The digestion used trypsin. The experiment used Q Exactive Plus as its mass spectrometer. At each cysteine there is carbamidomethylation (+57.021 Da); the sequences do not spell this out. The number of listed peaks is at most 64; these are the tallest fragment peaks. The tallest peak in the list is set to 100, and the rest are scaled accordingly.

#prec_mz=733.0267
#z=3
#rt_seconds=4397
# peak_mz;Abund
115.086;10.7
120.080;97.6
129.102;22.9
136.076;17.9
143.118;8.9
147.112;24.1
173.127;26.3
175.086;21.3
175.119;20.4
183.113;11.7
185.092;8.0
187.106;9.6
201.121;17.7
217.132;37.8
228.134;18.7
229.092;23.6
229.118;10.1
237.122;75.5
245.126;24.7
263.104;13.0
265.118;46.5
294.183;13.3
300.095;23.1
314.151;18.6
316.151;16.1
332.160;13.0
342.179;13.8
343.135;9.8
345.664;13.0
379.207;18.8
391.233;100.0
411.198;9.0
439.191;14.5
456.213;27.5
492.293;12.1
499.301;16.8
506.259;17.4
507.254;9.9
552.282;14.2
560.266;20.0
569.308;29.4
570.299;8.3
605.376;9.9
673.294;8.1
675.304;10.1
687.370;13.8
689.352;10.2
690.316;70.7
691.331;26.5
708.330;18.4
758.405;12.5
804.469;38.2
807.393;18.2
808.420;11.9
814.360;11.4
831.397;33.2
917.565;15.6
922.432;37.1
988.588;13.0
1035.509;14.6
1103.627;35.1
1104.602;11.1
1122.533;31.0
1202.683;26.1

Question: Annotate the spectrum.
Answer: 147.112 = y1 | 294.183 = y2 | 391.233 = y3 | 506.259 = y4 | 708.330 = y5 | 807.393 = y6 | 922.432 = y7 | 1035.509 = y8 | 1122.533 = y9 | 228.134 = b2 | 342.179 = b3 | 456.213 = b4 | 569.308 = b5 | 831.397 = b7 | 129.102 = y1-H2O | 690.316 = y5-H2O | 345.664 = y5-H2O^2 | 439.191 = b4-NH3 | 552.282 = b5-NH3 | 814.360 = b7-NH3 | 173.127 = internal SL-CO | 183.113 = internal SL-H2O | 201.121 = internal SL | 217.132 = internal PF-CO | 229.092 = internal NN | 229.118 = internal LD | 245.126 = internal PF | 263.104 = internal FD | 314.151 = internal PFS-H2O | 316.151 = internal SLD | 332.160 = internal PFS | 343.135 = internal NNN | 560.266 = internal PFSLD | 120.080 = imm(F)

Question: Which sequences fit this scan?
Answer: {"INNNIFDPFSLDVW[Oxidation]DPFK": "90%"}

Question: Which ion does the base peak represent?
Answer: You are looking at y3 at m/z 391.233, which corresponds to the last 3 residues (PFK), charge 1+.

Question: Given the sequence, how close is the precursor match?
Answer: The computed m/z is 733.0249; the error is therefore +2.5 ppm.

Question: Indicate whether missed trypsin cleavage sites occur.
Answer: Missed cleavages: none.

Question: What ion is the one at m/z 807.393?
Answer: m/z 807.393 represents y6, namely the last 6 residues (VWDPFK), charge 1+.